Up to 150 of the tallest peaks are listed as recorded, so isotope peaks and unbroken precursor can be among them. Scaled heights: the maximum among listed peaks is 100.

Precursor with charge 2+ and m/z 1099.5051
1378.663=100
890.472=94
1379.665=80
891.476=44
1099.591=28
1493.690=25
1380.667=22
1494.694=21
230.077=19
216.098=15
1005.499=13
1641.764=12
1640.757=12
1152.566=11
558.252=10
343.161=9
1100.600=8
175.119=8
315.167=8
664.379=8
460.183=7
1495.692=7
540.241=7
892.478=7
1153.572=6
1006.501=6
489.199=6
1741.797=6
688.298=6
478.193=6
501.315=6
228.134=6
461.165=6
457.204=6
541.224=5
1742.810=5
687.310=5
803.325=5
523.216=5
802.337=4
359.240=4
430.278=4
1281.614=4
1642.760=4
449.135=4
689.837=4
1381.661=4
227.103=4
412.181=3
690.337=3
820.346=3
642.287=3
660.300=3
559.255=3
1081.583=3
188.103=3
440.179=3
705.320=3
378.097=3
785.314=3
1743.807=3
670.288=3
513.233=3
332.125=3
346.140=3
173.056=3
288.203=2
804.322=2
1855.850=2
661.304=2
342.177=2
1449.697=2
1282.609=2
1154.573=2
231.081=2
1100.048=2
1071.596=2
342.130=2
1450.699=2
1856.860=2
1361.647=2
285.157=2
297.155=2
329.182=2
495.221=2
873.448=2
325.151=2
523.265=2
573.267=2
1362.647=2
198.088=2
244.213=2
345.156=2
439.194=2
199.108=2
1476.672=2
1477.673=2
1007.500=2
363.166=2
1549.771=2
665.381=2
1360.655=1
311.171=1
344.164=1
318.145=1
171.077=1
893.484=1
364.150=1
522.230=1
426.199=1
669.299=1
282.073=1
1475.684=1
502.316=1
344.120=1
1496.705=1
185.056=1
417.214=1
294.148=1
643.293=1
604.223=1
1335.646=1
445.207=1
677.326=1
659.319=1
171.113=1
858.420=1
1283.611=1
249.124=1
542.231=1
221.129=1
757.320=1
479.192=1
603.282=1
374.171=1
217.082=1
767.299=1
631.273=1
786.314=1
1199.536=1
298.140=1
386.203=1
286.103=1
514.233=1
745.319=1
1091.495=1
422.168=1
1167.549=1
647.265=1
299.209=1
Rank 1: DGGLNTFDPEFDPEYAAAIR (almost certain)
Monoisotopic mass: 2196.9964 Da | Precursor error: -0.3 ppm | Share of listed intensity explained: 84% | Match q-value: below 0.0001 | Source protein: Proteasome regulatory subunit, putative (EHI_005870, C4M2M2) | Position in protein: 189-208 | Residues whose order the peaks leave open: D1-G2, P13-E14
Interpreted peaks: internal GL 171.11, b(2) 173.06, y(1) 175.12, internal NT-CO 188.10, internal NT-H2O 198.09, internal PE-CO 199.11, internal NT 216.10, internal TF-CO 221.13, internal PE 227.10, internal LN 228.13, b(3) 230.08, b(3) isotope 231.08, internal TF 249.12, internal GLN 285.16, y(2) 288.20, internal LNT-H2O 311.17, a(4) 315.17, b(4)-H2O 325.15, internal LNT 329.18, internal DPE 342.13, internal GGLN 342.18, b(4) 343.16, b(4) isotope 344.16, internal NTF-H2O 345.16, internal TFD-H2O 346.14, y(3) 359.24, internal NTF 363.17, internal TFD 364.15, internal PEF 374.17, internal GLNT 386.20, y(4) 430.28, b(5)-H2O 439.19, b(5)-NH3 440.18, b(5) 457.20, internal NTFD 478.19, internal NTFD isotope 479.19, internal FDPE 489.20, y(5) 501.32, y(5) isotope 502.32, b(6)-H2O 540.24, b(6)-NH3 541.22, b(6)-NH3 isotope 542.23, b(6) 558.25, b(6) isotope 559.26, internal PEYAAA 603.28, y(6) 664.38, y(6) isotope 665.38, a(7) 677.33, b(7)-H2O 687.31, b(7)-NH3 688.30, y(12)++ 689.84, y(12)++ isotope 690.34, b(7) 705.32, b(8)-H2O 802.34, b(8)-NH3 803.33, b(8)-NH3 isotope 804.32, b(8) 820.35, y(8)-NH3 873.45, y(8) 890.47, y(8) isotope 891.48, y(8) 2nd isotope 892.48, y(8) 3rd isotope 893.48, y(9) 1005.50, y(9) isotope 1006.50, y(9) 2nd isotope 1007.50, y(10) 1152.57, y(10) isotope 1153.57, y(10) 2nd isotope 1154.57, y(11) 1281.61, y(11) isotope 1282.61, y(11) 2nd isotope 1283.61, y(12)-H2O 1360.66, y(12)-NH3 1361.65, y(12)-NH3 isotope 1362.65, y(12) 1378.66, y(12) isotope 1379.67, y(12) 2nd isotope 1380.67, y(12) 3rd isotope 1381.66, y(13)-H2O 1475.68, y(13)-NH3 1476.67, y(13)-NH3 isotope 1477.67, y(13) 1493.69, y(13) isotope 1494.69, y(13) 2nd isotope 1495.69, y(13) 3rd isotope 1496.71, y(14) 1640.76, y(14) isotope 1641.76, y(14) 2nd isotope 1642.76, y(15) 1741.80, y(15) isotope 1742.81, y(15) 2nd isotope 1743.81, y(16) 1855.85, y(16) isotope 1856.86

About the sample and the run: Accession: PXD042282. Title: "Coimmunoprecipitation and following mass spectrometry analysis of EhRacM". Sample organism: Entamoeba histolytica HM-1:IMSS. Proteolytic enzyme: trypsin. The experiment used Orbitrap Fusion Lumos as its mass spectrometer.